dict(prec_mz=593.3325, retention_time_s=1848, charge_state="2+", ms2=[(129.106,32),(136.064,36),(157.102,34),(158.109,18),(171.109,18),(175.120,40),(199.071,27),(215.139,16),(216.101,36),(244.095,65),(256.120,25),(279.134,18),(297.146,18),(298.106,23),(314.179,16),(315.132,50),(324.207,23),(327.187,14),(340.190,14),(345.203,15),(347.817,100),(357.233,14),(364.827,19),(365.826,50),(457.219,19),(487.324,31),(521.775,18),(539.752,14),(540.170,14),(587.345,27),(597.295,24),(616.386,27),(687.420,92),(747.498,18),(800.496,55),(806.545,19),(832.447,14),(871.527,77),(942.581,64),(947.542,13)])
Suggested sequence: NEAALAELKAR
P(correct): 99%
Chemical formula: C50H88N16O17
Error: -0.7 ppm
Explained intensity: 37%
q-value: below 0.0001
Order not shown by the fragments: N1-E2, E7-A10
Peak identities: 175.120 -> y1+; 216.101 -> a2+; 244.095 -> b2+; 298.106 -> b3-NH3+; 315.132 -> b3+; 357.233 -> y3-NH3+; 616.386 -> y5+; 687.420 -> y6+; 800.496 -> y7+; 942.581 -> y9+

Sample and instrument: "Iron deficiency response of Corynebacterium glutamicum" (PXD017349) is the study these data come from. The analysed material came from Corynebacterium glutamicum ATCC 13032. Conditions of this sample: strain: ATCC 13032; genotype: wild type; material: cells; medium: glucose minimal medium; time: late exponential phase; treatment: regular iron; dose: 36 µM iron. Protein digestion was performed with trypsin. Mass spectrometer: TripleTOF 6600.